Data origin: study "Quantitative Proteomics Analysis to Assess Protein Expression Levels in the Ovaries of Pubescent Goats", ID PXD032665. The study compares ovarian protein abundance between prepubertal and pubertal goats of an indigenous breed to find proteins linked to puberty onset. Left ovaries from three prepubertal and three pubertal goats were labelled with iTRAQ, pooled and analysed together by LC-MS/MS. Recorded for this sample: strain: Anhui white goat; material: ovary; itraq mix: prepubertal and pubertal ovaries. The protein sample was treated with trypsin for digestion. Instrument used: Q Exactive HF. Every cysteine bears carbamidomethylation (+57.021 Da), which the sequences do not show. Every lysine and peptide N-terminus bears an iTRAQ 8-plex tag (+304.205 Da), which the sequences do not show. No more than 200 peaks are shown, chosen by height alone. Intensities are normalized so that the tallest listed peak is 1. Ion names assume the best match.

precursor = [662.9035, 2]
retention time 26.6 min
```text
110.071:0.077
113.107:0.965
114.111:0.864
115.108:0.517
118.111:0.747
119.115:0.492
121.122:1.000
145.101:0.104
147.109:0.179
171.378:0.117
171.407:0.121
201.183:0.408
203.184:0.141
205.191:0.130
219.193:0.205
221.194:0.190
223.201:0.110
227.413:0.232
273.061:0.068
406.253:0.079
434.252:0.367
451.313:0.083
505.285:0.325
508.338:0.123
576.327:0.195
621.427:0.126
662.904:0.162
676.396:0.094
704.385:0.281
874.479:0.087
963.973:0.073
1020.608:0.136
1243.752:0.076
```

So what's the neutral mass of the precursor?
Using (m/z − 1.00728) × 2, the mass is 1323.792 Da.

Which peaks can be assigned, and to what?
| m/z | ion |
|---|---|
| 451.31 | y1 +K |
| 508.34 | y2 +G |
| 621.43 | y3 +L |
| 434.25 | b1 +E |
| 505.29 | b2 +A |
| 576.33 | b3 +A |
| 704.39 | b4 +Q |
| 874.48 | b6 +LG |
| 406.25 | a1 |
| 662.90 | precursor++ |
| 113.11 | reporter ion |
| 114.11 | reporter ion |
| 115.11 | reporter ion |
| 118.11 | reporter ion |
| 119.12 | reporter ion |
| 121.12 | reporter ion |

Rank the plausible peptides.
EAAQLGK 0.99

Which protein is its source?
thioredoxin-disulfide reductase (NADPH) (TXNRD2, A0A8C2S5F3), residues 24 to 30.